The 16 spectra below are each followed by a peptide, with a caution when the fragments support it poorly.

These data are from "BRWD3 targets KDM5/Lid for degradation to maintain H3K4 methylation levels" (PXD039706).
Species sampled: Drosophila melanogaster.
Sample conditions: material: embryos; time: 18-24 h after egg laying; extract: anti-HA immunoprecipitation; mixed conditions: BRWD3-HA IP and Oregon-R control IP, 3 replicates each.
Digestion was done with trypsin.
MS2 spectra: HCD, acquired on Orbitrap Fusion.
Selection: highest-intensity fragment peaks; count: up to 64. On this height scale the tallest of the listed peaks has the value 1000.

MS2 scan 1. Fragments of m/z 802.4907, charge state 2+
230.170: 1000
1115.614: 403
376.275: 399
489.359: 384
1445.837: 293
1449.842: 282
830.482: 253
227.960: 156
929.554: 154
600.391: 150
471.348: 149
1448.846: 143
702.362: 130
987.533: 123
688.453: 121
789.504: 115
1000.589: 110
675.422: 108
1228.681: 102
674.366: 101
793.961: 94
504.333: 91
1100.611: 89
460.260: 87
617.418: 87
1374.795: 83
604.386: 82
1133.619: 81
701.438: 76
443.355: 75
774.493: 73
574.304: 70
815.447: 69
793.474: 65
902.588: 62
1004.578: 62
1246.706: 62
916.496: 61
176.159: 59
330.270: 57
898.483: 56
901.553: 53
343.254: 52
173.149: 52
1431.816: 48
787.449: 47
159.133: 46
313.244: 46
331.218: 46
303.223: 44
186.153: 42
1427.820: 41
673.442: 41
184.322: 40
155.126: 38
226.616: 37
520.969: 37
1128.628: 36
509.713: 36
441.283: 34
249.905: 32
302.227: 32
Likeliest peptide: K[TMT6plex]IETEVADLK[TMT6plex] (prob. 0.90); or [TMT6plex]-KIETEVADLK[TMT6plex] (prob. 0.05)
These differ only in where the modification sits.
Elemental formula: C66[13C]8H128N14[15N]2O22
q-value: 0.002
Order not shown by the fragments: none
Identified fragments (best match):
230.17: tag ion
330.27: a1
376.28: y1
443.36: a2
471.35: b2
489.36: y2
600.39: b3
604.39: y3
673.44: a4
675.42: y4
701.44: b4
774.49: y5
793.47: p-18^2
830.48: b5
901.55: a6
929.55: b6
1000.59: b7
1004.58: y7
1115.61: b8
1133.62: y8
1246.71: y9

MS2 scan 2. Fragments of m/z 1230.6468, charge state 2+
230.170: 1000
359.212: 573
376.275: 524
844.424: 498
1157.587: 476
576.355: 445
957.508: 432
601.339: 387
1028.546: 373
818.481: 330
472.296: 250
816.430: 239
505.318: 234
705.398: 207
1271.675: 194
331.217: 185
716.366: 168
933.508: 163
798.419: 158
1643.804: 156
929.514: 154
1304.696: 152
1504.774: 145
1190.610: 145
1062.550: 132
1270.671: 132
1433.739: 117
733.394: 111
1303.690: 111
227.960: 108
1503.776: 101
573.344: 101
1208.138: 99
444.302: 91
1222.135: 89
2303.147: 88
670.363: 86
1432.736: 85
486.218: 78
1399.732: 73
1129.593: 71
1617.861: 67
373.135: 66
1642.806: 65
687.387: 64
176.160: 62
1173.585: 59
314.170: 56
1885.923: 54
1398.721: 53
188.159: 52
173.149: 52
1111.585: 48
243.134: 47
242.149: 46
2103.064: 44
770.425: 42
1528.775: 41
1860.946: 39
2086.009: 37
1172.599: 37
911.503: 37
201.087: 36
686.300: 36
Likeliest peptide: [TMT6plex]-ELES[Formyl]QLAEIQEDLEAEK[TMT6plex] (prob. 0.65)
Identified fragments:
201.09: internal AE
230.17: tag ion
242.15: internal QL
243.13: internal LE
314.17: internal LAE
331.22: a1
359.21: b1
373.14: internal ES[Formyl]Q
376.28: y1
444.30: a2
472.30: b2
486.22: internal LES[Formyl]Q
505.32: y2
573.34: a3
576.36: y3
601.34: b3
687.39: y4-18
705.40: y4
716.37: b4
816.43: a5
818.48: y5
844.42: b5
929.51: a6
933.51: y6
957.51: b6
1028.55: b7
1062.55: y7
1129.59: a8
1157.59: b8
1172.60: y8-18
1173.59: y8-17
1190.61: y8
1222.14: p-17^2
1270.67: b9
1271.68: b9 isotope
1303.69: y9
1304.70: y9 isotope
1398.72: b10
1399.73: b10 isotope
1432.74: y10
1433.74: y10 isotope
1503.78: y11
1504.77: y11 isotope
1642.81: b12

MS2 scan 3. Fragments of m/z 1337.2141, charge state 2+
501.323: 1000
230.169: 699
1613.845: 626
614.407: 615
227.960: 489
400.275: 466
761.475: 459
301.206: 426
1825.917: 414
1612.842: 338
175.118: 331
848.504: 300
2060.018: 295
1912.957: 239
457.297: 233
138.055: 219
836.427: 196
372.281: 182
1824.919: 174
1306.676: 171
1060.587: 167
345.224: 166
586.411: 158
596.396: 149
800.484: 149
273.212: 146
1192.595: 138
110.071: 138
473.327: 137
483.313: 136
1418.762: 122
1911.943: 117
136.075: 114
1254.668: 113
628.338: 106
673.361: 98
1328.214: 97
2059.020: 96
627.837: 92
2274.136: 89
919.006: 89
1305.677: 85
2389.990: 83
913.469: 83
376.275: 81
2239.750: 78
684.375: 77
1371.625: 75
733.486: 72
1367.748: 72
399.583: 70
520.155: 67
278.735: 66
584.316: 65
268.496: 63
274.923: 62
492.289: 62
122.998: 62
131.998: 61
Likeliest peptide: [TMT6plex]-AVTIFSPDGHLLQVEYAQEAVR isolated at M+1 (prob. 0.99)
Elemental formula: C118[13C]4H191N30[15N]O36
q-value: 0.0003
Protein match: Proteasome subunit alpha type-7-1 (Prosalpha4, P22769)
Position in protein: 8-29
Order not shown by the fragments: P7-D8, G9-H10, Q13-E15, A17-E19, A20-V21
Identified fragments:
110.07: Imm-H
136.08: Imm-Y
175.12: y1
230.17: tag ion
273.21: a1
301.21: b1
345.22: y3
372.28: a2
400.28: b2
473.33: a3
483.31: b3-18
492.29: internal HLLQ
501.32: b3
584.32: y5-18
586.41: a4
596.40: b4-18
614.41: b4
673.36: y6
684.38: b11^2
761.48: b5
836.43: y7
848.50: b6
919.01: b15^2
1060.59: b8
1192.60: y10
1254.67: b10
1305.68: y11
1306.68: y11 isotope
1367.75: b11
1418.76: y12
1612.84: y14
1613.85: y14 isotope
1824.92: y16
1825.92: y16 isotope
1911.94: y17
1912.96: y17 isotope
2059.02: y18
2060.02: y18 isotope

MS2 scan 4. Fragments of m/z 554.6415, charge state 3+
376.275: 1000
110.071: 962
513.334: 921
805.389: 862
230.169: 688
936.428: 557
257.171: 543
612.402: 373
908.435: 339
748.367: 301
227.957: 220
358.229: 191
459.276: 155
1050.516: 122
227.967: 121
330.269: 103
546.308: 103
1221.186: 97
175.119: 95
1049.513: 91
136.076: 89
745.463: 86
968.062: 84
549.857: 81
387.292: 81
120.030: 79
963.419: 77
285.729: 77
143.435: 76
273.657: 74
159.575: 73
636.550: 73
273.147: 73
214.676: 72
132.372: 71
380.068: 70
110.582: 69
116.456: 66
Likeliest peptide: [TMT6plex]-QTSSDGMIVHK[TMT6plex] isolated at M+1 (prob. 0.99)
Elemental formula: C65[13C]8H123N17[15N]2O22S
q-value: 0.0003
Protein match: Transcription factor Clamp (Clamp, Q9V9N4)
Position in protein: 532-542
Order not shown by the fragments: S4-D5
Identified fragments:
110.07: Imm-H
230.17: tag ion
257.17: y2^2
358.23: b1
376.28: y1
459.28: b2
513.33: y2
546.31: b3
612.40: y3
748.37: b5
805.39: b6
908.44: a7
936.43: b7
1049.51: b8
1050.52: b8 isotope

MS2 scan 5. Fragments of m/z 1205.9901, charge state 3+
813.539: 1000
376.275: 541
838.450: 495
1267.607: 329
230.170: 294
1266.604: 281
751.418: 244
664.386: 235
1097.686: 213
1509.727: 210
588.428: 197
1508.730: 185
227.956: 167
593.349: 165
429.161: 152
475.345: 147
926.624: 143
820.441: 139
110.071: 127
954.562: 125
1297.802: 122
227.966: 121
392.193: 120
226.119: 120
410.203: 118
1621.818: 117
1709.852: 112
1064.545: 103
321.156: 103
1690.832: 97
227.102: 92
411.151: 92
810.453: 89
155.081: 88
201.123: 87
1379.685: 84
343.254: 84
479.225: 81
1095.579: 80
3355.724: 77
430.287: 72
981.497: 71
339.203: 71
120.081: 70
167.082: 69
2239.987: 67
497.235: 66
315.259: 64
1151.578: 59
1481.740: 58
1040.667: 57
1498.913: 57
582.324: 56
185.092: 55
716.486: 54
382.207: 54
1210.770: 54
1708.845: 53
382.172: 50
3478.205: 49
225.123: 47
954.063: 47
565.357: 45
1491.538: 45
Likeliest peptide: [TMT6plex]-LSYASSPESDLELSPGPSASLSLGNLPQLVK[TMT6plex] isolated at M+1 (prob. 0.99)
Elemental formula: C155[13C]8H266N36[15N]2O53
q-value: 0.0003
Protein match: Polychaetoid, isoform O (pyd, A0A0B4K6Y7)
Position in protein: 1035-1065
Order not shown by the fragments: P7-E8, P15-L21
Identified fragments:
155.08: internal PG
167.08: internal SP-18
185.09: internal SP
201.12: internal LS
226.12: internal PQ
227.10: internal PE
230.17: tag ion
315.26: a1
339.20: internal LPQ
343.25: b1
376.28: y1
382.21: internal GNLP
410.20: internal PGPSA
429.16: internal PESD
430.29: b2
475.35: y2
497.24: internal PGPSAS
565.36: a3
588.43: y3
593.35: b3
664.39: b4
716.49: y4
751.42: b5
810.45: a6
813.54: y5
820.44: b6-18
838.45: b6
926.62: y6
954.06: y17^2
954.56: y17^2 isotope
1040.67: y7
1064.55: b8
1097.69: y8
1151.58: b9
1210.77: y9
1266.60: b10
1267.61: b10 isotope
1297.80: y10
1379.69: b11
1508.73: b12
1509.73: b12 isotope
1621.82: b13
1690.83: b14-18
1708.85: b14
1709.85: b14 isotope

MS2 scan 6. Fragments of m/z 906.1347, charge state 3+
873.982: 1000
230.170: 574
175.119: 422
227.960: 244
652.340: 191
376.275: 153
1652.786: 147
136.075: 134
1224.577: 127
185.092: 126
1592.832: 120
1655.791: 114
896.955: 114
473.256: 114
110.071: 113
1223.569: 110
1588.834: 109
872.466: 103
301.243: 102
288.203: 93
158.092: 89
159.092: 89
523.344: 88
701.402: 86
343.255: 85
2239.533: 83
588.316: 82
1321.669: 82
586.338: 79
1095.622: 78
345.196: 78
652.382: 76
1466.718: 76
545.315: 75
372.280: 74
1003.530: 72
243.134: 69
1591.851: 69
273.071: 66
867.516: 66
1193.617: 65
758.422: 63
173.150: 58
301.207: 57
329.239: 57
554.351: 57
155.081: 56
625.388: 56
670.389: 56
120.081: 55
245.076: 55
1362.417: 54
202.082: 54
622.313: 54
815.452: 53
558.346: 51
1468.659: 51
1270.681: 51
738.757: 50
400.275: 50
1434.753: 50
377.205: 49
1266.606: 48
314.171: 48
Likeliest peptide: [TMT6plex]-AESAIGNISGGGDSPGLSTYEFK[TMT6plex] isolated at M+1 (prob. 0.99)
Elemental formula: C113[13C]8H189N27[15N]2O41
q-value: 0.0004
Protein match: Dynactin subunit 1 (DCTN1-p150, P13496)
Position in protein: 362-384
Order not shown by the fragments: E2-A4, I8-S14, P15-L17, S18-T19
Identified fragments:
120.08: Imm-F
136.08: Imm-Y
230.17: tag ion
301.21: b1
376.28: y1
523.34: y2
588.32: b4
652.38: y3
701.40: b5
758.42: b6
815.45: y4
872.47: b7
1003.53: y6
1270.68: y9

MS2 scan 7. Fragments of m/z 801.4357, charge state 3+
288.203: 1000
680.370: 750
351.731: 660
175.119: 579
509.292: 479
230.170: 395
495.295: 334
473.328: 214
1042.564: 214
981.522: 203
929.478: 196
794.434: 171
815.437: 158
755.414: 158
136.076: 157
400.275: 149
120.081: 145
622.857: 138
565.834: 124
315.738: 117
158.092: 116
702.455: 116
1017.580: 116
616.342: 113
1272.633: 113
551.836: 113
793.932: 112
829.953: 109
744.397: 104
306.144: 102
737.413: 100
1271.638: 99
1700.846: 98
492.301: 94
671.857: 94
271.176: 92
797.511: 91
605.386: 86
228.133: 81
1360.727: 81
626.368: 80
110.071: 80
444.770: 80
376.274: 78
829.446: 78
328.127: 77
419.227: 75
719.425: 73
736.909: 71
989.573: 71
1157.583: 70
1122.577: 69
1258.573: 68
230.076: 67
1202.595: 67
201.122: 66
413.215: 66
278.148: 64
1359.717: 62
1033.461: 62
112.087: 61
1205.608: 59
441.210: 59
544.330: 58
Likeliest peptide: [TMT6plex]-K[TMT6plex]DWEINDLNAQVNDLR isolated at M+1 (prob. 0.99)
Elemental formula: C99[13C]8H171N27[15N]2O33
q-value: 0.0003
Protein match: Troponin I (wupA, P36188)
Position in protein: 181-196
Order not shown by the fragments: K1-D2, V12-D14
Identified fragments:
112.09: Imm-R-17
158.09: y1-17
175.12: y1
228.13: internal IN
230.08: internal ND
230.17: tag ion
271.18: y2-17
288.20: y2
351.73: b2^2
413.22: internal NAQV
444.77: b3^2
509.29: b4^2
565.83: b5^2
616.34: y5
622.86: b6^2
671.86: b7-17^2
680.37: b7^2
702.46: b2
736.91: b8^2
737.41: b8^2 isotope
744.40: y6
793.93: b9^2
794.43: b9^2 isotope
815.44: y7
829.45: b10^2
829.95: b10^2 isotope
929.48: y8
1017.58: b4
1042.56: y9
1157.58: y10
1271.64: y11
1272.63: y11 isotope

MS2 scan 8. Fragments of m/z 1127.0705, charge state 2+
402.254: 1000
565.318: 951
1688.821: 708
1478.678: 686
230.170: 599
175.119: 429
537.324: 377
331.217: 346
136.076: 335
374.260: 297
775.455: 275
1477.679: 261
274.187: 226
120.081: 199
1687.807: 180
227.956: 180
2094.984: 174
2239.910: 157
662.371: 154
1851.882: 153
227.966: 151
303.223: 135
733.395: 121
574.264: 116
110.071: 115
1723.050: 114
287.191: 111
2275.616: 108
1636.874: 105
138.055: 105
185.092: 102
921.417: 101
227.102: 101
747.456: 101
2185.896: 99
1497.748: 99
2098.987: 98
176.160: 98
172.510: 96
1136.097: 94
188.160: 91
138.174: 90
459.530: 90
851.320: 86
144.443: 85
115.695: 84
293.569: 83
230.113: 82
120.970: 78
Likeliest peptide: [TMT6plex]-TAYPIPSSC[Carbamidomethyl]GLYYFEVR isolated at M+1 (prob. 0.90)
Elemental formula: C102[13C]4H155N22[15N]O29S
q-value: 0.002
Order not shown by the fragments: P6-E15
Identified fragments:
120.08: Imm-F
136.08: Imm-Y
175.12: y1
185.09: internal PS
230.17: tag ion
274.19: y2
303.22: a1
331.22: b1
374.26: a2
402.25: b2
537.32: a3
565.32: b3
662.37: b4
747.46: a5
775.46: b5
1477.68: y12
1478.68: y12 isotope
1687.81: y14
1688.82: y14 isotope

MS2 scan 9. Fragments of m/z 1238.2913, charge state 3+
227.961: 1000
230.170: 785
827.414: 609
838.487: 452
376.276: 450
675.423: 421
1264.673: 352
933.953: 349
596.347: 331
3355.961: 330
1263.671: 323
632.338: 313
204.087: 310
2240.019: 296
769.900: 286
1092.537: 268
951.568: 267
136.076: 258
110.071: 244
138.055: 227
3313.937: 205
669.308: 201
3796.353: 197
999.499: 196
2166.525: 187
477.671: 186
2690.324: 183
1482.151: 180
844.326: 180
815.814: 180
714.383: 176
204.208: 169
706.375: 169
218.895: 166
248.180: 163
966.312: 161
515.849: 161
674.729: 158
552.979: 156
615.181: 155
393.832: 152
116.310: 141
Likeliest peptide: [TMT6plex]-FRPNIYQDFQDETIADYETGQLYGLEK[TMT6plex] isolated at M+1 (prob. 0.90)
Elemental formula: C163[13C]8H253N37[15N]2O53
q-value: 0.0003
Order not shown by the fragments: F1-D8, F9-Q10, E12-Q21, G24-E26
Identified fragments:
136.08: Imm-Y
230.17: tag ion
376.28: y1
632.34: b8^2
675.42: y4
769.90: b10^2
827.41: b11^2
838.49: y5
933.95: b13-17^2
951.57: y6
1263.67: b8
1264.67: b8 isotope

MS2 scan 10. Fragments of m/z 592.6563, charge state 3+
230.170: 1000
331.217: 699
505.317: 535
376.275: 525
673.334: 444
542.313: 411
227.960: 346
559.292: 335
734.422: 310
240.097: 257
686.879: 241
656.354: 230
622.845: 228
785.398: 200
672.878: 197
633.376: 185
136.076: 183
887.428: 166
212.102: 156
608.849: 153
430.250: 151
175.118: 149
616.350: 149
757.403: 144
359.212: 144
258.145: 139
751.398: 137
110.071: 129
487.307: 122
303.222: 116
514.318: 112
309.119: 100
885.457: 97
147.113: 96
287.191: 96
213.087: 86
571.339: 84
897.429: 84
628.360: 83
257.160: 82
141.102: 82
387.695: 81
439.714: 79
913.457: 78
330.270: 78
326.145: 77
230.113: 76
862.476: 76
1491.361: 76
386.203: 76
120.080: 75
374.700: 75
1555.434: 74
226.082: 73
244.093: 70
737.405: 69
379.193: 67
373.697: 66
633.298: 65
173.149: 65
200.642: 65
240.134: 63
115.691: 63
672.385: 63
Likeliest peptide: [TMT6plex]-TPNNEQQTQEK[TMT6plex] isolated at M+1 (prob. 0.90)
Elemental formula: C68[13C]8H125N19[15N]2O27
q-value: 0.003
Protein match: m7GpppN-mRNA hydrolase (DCP2, Q5U127)
Position in protein: 679-689
Order not shown by the fragments: P2-N3
Identified fragments:
230.17: tag ion
303.22: a1
326.15: internal PNN
331.22: b1
376.28: y1
487.31: y2-18
505.32: y2
514.32: a3
542.31: b3
616.35: y3-17
628.36: a4
633.38: y3
656.35: b4
734.42: y4
757.40: a5
785.40: b5
862.48: y5
885.46: a6
913.46: b6

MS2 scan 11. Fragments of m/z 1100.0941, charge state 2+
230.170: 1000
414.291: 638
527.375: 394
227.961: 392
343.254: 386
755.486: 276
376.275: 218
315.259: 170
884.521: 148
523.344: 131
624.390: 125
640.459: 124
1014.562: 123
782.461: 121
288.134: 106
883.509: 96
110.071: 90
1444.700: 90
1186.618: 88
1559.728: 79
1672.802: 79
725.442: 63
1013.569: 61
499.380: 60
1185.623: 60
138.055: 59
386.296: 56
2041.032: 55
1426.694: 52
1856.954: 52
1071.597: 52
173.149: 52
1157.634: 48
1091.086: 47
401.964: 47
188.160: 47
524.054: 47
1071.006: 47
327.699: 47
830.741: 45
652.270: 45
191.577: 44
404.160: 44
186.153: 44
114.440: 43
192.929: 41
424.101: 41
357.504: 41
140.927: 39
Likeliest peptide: [TMT6plex]-LAIIDEEGNMTGTTFK[TMT6plex] isolated at M+1 (prob. 0.70); or [TMT6plex]-LAIIDEEGN[Deamidated]MTGTTFK[TMT6plex] (prob. 0.25)
Either deamidation, or the instrument picked a heavier isotope.
Protein match: BRWD3 (BRWD3, Q9VC96)
Position in protein: 1073-1088
Identified fragments (best match):
230.17: tag ion
315.26: a1
343.25: b1
376.28: y1
386.30: a2
404.16: internal GNMT
414.29: b2
499.38: a3
523.34: y2
527.38: b3
624.39: y3
640.46: b4
725.44: y4
755.49: b5
782.46: y5
883.51: y6
884.52: b6
1013.57: b7
1091.09: p-17^2

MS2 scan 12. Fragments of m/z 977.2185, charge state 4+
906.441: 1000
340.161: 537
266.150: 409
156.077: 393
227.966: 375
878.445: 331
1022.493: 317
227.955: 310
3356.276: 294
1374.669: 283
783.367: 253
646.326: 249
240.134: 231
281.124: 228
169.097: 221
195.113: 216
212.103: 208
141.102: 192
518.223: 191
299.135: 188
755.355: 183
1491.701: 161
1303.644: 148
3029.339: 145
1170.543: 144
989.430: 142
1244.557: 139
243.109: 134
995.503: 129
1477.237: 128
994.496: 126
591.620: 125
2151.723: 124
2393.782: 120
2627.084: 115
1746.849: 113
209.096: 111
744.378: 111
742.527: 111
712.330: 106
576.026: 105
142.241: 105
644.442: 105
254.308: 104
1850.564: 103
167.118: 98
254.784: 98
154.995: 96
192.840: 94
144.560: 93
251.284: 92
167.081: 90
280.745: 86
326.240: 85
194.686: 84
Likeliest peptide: [TMT6plex]-EETGPYPNSVAPPAPEYGAPAAPPAPSAPSSSYGAPSH isolated at M+1 (prob. 0.90)
Elemental formula: C172[13C]4H255N42[15N]O58
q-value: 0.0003
Protein match: RE71854p (TwdlE, Q8SZP2)
Position in protein: 160-197
Order not shown by the fragments: E1-G4, P5-Y6, P7-V10, P12-A22, P23-A25, P26-A28, P29-A35
Identified fragments:
156.08: y1
240.13: internal APA
243.11: y2
266.15: internal APP
281.12: internal PNS-18
299.14: internal PNS
340.16: y3
518.22: internal PEYGA
646.33: b4
755.36: y16^2
878.45: a6
906.44: b6
989.43: y10
1244.56: y13
1303.64: b10
1374.67: b11
1491.70: y16-18

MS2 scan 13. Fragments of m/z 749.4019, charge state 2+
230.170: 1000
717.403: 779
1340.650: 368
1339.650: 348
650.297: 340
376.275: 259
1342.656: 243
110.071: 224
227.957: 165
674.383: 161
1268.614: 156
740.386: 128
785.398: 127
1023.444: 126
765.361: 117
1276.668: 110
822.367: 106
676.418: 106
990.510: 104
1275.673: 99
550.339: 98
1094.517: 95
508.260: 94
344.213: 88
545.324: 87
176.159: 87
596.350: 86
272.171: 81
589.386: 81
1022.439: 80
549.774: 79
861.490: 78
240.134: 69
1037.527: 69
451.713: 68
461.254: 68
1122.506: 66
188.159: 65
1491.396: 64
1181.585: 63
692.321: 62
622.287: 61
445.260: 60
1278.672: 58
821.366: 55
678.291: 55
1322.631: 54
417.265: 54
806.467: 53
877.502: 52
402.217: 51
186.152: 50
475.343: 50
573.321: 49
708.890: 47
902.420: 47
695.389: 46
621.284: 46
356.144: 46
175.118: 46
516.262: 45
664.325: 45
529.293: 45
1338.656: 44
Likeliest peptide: [TMT6plex]-SGSC[Carbamidomethyl]AESGGVK[TMT6plex] isolated at M+1 (prob. 0.80)
Identified fragments:
230.17: tag ion
376.28: y1
461.25: b3
475.34: y2
589.39: y4
621.28: b4
622.29: b4 isotope
664.33: a5
676.42: y5
692.32: b5
821.37: b6
822.37: b6 isotope
1022.44: b9
1023.44: b9 isotope

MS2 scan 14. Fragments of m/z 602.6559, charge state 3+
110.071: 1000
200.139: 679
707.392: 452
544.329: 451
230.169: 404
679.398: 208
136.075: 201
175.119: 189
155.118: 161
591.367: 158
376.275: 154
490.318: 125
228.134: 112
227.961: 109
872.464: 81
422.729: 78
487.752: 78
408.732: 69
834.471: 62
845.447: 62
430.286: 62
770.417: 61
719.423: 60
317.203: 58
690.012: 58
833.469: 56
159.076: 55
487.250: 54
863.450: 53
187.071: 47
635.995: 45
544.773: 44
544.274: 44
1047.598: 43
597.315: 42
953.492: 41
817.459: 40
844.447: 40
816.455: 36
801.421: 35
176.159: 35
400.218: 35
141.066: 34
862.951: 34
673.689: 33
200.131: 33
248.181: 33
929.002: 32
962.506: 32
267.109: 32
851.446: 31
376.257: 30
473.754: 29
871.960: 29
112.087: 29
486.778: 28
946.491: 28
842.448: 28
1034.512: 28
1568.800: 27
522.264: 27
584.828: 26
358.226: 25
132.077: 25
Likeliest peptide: [TMT6plex]-SLNYHENQTNK[TMT6plex] (prob. 0.99)
Elemental formula: C72[13C]8H126N20[15N]2O25
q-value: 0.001
Protein match: Proteasome subunit beta (Prosbeta1, Q95SA6)
Position in protein: 77-87
Order not shown by the fragments: none
Identified fragments:
110.07: Imm-H
136.08: Imm-Y
200.14: internal LN-28
228.13: internal LN
230.17: tag ion
267.11: internal HE
317.20: b1
376.28: y1
422.73: b5^2
430.29: b2
487.25: b6^2
490.32: y2
544.27: b7^2
544.33: b3
544.77: b7^2 isotope
591.37: y3
679.40: a4
707.39: b4
719.42: y4
816.46: a5
833.47: y5
844.45: b5
962.51: y6

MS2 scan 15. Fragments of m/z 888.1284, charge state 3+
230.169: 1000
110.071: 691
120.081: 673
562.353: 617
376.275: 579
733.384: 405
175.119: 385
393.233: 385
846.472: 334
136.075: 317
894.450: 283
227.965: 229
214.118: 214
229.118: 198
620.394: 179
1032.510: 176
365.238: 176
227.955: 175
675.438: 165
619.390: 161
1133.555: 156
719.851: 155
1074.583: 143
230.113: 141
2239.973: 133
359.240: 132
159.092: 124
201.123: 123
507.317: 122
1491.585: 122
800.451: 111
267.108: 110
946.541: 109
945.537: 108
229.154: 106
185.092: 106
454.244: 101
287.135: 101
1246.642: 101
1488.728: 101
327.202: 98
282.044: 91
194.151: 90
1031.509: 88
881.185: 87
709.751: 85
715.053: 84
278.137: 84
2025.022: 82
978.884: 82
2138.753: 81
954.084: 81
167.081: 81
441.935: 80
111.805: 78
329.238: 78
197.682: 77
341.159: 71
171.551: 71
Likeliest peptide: [TMT6plex]-YPWGLVEVENLTHC[Carbamidomethyl]DFIALR isolated at M+1 (prob. 0.99)
Elemental formula: C120[13C]4H186N29[15N]O33S
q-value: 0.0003
Protein match: Protein peanut (pnut, P40797)
Position in protein: 362-381
Order not shown by the fragments: P2-G4, E9-T12, C14-D15, F16-I17, A18-L19
Identified fragments:
110.07: Imm-H
120.08: Imm-F
136.08: Imm-Y
159.09: Imm-W
175.12: y1
230.17: tag ion
341.16: internal PWG
359.24: y3
365.24: a1
393.23: b1
454.24: internal PWGL
619.39: y5
620.39: y5 isotope
733.38: b4
846.47: b5
894.45: y7
945.54: b6
946.54: b6 isotope
1031.51: y8
1032.51: y8 isotope
1074.58: b7
1488.73: y12

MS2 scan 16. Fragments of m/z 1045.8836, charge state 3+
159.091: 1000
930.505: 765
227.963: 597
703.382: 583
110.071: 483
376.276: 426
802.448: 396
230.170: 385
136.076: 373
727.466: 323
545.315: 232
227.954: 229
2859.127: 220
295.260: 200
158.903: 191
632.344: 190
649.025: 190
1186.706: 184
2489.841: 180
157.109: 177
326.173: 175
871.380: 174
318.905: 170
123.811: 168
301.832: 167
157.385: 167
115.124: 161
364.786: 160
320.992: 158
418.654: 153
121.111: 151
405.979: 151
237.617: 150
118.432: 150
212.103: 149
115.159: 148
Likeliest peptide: [TMT6plex]-ESVSAVQWMDATTLLTGSWDHTLK[TMT6plex] isolated at M+1 (prob. 0.90)
Elemental formula: C134[13C]8H222N32[15N]2O43S
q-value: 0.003
Order not shown by the fragments: E1-V3, W8-D20, H21-L23
Identified fragments:
110.07: Imm-H
159.09: Imm-W
230.17: tag ion
376.28: y1
545.32: b3
632.34: b4
703.38: b5
727.47: y4
802.45: b6
930.51: b7